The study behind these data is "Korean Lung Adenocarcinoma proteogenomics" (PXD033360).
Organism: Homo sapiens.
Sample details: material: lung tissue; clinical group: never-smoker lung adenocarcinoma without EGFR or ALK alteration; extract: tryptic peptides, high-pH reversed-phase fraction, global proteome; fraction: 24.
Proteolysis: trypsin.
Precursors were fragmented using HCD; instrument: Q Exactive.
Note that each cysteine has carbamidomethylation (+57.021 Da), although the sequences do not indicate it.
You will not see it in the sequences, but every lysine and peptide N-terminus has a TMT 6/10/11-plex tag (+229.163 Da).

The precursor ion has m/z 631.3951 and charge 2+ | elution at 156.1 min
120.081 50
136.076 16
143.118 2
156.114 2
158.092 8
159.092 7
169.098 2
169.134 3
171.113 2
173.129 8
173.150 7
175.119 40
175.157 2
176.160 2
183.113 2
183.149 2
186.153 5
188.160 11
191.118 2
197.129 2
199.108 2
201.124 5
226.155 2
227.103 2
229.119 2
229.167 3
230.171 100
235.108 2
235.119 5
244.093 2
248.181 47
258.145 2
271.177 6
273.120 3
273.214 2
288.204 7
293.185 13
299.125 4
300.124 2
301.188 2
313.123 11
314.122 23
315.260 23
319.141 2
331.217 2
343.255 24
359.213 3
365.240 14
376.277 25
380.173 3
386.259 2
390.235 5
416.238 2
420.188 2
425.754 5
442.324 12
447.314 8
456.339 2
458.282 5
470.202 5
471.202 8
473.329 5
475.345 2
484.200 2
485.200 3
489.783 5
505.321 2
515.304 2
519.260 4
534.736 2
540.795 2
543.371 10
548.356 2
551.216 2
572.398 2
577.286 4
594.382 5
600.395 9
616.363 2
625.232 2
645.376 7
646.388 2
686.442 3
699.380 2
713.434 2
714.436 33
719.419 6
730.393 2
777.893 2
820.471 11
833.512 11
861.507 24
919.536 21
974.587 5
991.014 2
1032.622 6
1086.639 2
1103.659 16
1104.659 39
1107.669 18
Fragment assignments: 230.171: whole tag, 120.081: imm(F), 175.119: y1, 714.436: b5, 861.507: b6, 343.255: b1, 315.260: a1, 919.536: y8, 442.324: b2, 820.471: y7, 833.512: a6, 543.371: b3, 600.395: b4, 158.092: y1-NH3, 645.376: y5-NH3, 288.204: y2, 271.177: y2-NH3, 719.419: y6, 974.587: b7, 273.120: internal-TGN, 686.442: a5, 420.188: internal-TGNF, 572.398: a4, 258.145: internal-VTG, 548.356: y4, 319.141: internal-GNF
Assignment: IVTGNFILR (0.99)
Elemental formula: C56[13C]4H101N14[15N]O14; Calculated monoisotopic mass: 1260.7757 Da; Mass error: -0.0 ppm; Matched intensity: 50%; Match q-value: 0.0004; Protein: F-box only protein 22 (FBXO22, Q8NEZ5); Location: 368-376; Species: Homo sapiens; Residues the ladder does not order: none